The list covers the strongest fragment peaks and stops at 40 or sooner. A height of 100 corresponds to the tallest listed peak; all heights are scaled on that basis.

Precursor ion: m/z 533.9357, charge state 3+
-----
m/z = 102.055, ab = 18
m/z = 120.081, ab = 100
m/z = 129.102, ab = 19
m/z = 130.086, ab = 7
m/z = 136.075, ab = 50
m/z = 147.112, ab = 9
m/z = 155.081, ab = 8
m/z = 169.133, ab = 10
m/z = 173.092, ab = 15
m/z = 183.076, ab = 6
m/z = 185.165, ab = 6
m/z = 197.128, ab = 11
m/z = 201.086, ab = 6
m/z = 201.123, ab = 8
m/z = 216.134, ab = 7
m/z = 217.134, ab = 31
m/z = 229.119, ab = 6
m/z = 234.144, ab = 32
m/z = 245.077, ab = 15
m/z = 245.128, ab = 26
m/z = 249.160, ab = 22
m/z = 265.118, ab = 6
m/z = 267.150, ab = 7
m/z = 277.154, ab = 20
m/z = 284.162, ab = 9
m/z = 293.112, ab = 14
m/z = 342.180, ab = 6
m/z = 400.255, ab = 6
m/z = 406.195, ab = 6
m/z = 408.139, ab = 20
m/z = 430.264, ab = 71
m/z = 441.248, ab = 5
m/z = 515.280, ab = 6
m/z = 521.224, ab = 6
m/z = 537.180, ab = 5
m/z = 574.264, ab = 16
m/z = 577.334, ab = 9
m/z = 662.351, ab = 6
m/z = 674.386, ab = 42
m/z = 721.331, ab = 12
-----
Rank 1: YLYEDELPFPVSK
Probability: 50%
Other contenders: YLYEDEIPFPVSK - 50%
Neutral mass: 1598.785 Da
Ion assignments for the leading candidate:
-----
m/z = 102.055, ab = 18, id = immonium E
m/z = 120.081, ab = 100, id = immonium F
m/z = 129.102, ab = 19, id = y(1)-H2O
m/z = 130.086, ab = 7, id = y(1)-NH3
m/z = 136.075, ab = 50, id = immonium Y
m/z = 147.112, ab = 9, id = y(1)
m/z = 155.081, ab = 8, id = unassigned
m/z = 169.133, ab = 10, id = internal-PV-CO
m/z = 173.092, ab = 15, id = unassigned
m/z = 183.076, ab = 6, id = unassigned
m/z = 185.165, ab = 6, id = unassigned
m/z = 197.128, ab = 11, id = internal-PV
m/z = 201.086, ab = 6, id = unassigned
m/z = 201.123, ab = 8, id = unassigned
m/z = 216.134, ab = 7, id = y(2)-H2O
m/z = 217.134, ab = 31, id = internal-PF-CO
m/z = 229.119, ab = 6, id = unassigned
m/z = 234.144, ab = 32, id = y(2)
m/z = 245.077, ab = 15, id = internal-ED
m/z = 245.128, ab = 26, id = internal-PF
m/z = 249.160, ab = 22, id = a(2)
m/z = 265.118, ab = 6, id = internal-YE-CO
m/z = 267.150, ab = 7, id = unassigned
m/z = 277.154, ab = 20, id = b(2)
m/z = 284.162, ab = 9, id = internal-PVS
m/z = 293.112, ab = 14, id = internal-YE
m/z = 342.180, ab = 6, id = internal-PFP
m/z = 400.255, ab = 6, id = unassigned
m/z = 406.195, ab = 6, id = internal-LYE
m/z = 408.139, ab = 20, id = internal-YED
m/z = 430.264, ab = 71, id = y(4)
m/z = 441.248, ab = 5, id = internal-PFPV
m/z = 515.280, ab = 6, id = unassigned
m/z = 521.224, ab = 6, id = internal-LYED
m/z = 537.180, ab = 5, id = internal-YEDE
m/z = 574.264, ab = 16, id = unassigned
m/z = 577.334, ab = 9, id = y(5)
m/z = 662.351, ab = 6, id = unassigned
m/z = 674.386, ab = 42, id = y(6)
m/z = 721.331, ab = 12, id = unassigned
-----

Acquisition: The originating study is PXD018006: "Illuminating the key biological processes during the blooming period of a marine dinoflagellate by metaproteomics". Species: Prorocentrum donghaiense. Sample conditions: material: cells (field phytoplankton); setting: coastal sea, dinoflagellate bloom area; extract: tryptic peptides, high-pH reversed-phase fraction. Proteins were digested with trypsin. Run on Q Exactive HF, fragmented with HCD.